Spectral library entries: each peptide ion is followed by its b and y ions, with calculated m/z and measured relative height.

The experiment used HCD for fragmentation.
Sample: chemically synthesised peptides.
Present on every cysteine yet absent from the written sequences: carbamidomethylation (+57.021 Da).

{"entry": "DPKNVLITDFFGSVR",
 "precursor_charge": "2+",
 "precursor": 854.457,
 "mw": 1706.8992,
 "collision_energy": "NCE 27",
 "ms2": [[175.119,0.06,"y1"],[418.241,0.05,"y4"],[455.225,0.36,"b4"],[554.293,0.55,"b5"],[667.377,0.31,"b6"],[712.378,0.11,"y6"],[748.417,0.16,"y13++"],[780.461,0.24,"b7"],[796.943,0.54,"y14++"],[827.405,0.15,"y7"],[928.452,0.58,"y8"],[1041.536,0.54,"y9"],[1143.604,0.05,"b10"],[1154.620,1.00,"y10"],[1253.689,0.42,"y11"]]}

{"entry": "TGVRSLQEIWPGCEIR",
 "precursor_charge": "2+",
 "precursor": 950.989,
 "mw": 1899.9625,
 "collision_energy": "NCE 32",
 "ms2": [[175.119,0.84,"y1"],[258.145,0.20,"b3"],[288.203,0.95,"y2"],[414.246,0.23,"b4"],[501.278,0.13,"b5"],[731.350,1.00,"y6"],[742.421,0.17,"b7"],[871.463,0.49,"b8"],[917.430,0.59,"y7"],[984.547,0.54,"b9"],[1030.514,0.58,"y8"],[1159.556,0.17,"y9"],[1170.627,0.82,"b10"],[1287.615,0.25,"y10"],[1400.699,0.22,"y11"],[1487.731,0.40,"y12"],[1613.774,0.54,"b14"],[1726.858,0.17,"b15"]]}

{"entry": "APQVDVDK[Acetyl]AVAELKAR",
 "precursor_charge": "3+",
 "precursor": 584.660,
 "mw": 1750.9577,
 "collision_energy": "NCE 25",
 "ms2": [[169.097,0.19,"b2"],[246.156,0.03,"y2"],[297.156,0.11,"b3"],[344.211,0.08,"y6++"],[374.251,0.06,"y3"],[393.745,0.08,"y7++"],[396.224,0.11,"b4"],[429.264,0.06,"y8++"],[448.230,0.14,"b8++"],[483.748,0.11,"b9++"],[487.335,0.08,"y4"],[511.251,0.06,"b5"],[514.317,0.11,"y9++"],[533.282,0.06,"b10++"],[568.801,0.03,"b11++"],[571.830,0.22,"y10++"],[610.320,0.03,"b6"],[616.378,0.17,"y5"],[621.364,0.17,"y11++"],[678.878,0.86,"y12++"],[687.415,0.36,"y6"],[728.412,1.00,"y13++"],[786.483,0.17,"y7"],[792.441,0.92,"y14++"],[840.968,0.08,"y15++"],[857.520,0.08,"y8"],[895.452,0.08,"b8"],[966.489,0.14,"b9"],[1142.653,0.03,"y10"]]}